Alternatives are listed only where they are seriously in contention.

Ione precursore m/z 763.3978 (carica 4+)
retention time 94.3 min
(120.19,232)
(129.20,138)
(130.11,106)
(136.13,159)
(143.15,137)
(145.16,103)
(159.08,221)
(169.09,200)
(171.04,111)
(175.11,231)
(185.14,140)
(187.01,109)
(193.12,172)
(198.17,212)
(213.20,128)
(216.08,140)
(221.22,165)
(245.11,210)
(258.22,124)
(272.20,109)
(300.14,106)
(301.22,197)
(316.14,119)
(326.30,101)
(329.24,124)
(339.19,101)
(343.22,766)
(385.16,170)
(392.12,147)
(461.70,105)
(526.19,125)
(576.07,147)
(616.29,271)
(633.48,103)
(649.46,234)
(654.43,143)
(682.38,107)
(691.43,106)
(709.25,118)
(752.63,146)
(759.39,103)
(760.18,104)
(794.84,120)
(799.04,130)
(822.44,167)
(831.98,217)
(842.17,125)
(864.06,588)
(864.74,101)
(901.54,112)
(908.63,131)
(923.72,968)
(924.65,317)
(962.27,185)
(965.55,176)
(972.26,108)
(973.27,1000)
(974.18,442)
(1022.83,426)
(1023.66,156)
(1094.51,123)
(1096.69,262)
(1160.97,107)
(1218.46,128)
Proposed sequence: ASGLESADEFVVGSLAGPRPVVLHGFDPAR - 0.99
Modifications: none
Precursor mass error: -0.0 ppm
Explained intensity: 41%
Source protein: Diaminopimelate epimerase (dapF, A0QVY0)
Location: 100-129
Stretches of unproven order: A1-S2, E5-A7, E9-F10, G13-L15, A16-D27, P28-A29
Peaks accounted for: [(973.27, "y19^2"), (923.72, "y18^2"), (343.22, "y3"), (1022.83, "y20^2"), (616.29, "b7"), (120.19, "Imm-F"), (175.11, "y1"), (159.08, "b2"), (198.17, "b3-H2O"), (301.22, "a4"), (216.08, "b3"), (1218.46, "y23^2"), (329.24, "b4"), (794.84, "y15^2"), (682.38, "y12^2 or y20^3"), (1160.97, "y22^2")]

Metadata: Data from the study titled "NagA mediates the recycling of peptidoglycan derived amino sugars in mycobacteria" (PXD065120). The sample analysed here came from Mycolicibacterium smegmatis. Cells grown in 7H9 to OD600 0.8, lysed by lysozyme, bead-beating and sonication; proteins run briefly on SDS-PAGE, in-gel trypsin digestion; nanoLC on Orbitrap Fusion, HCD, label-free. Experimental condition: material: whole cells; medium: Middlebrook 7H9; time: mid-exponential phase (OD600 0.8); genotype: wild type. Protein digestion was performed with trypsin. Recorded on Orbitrap Fusion. Expect fragment mass errors of up to 0.5 m/z.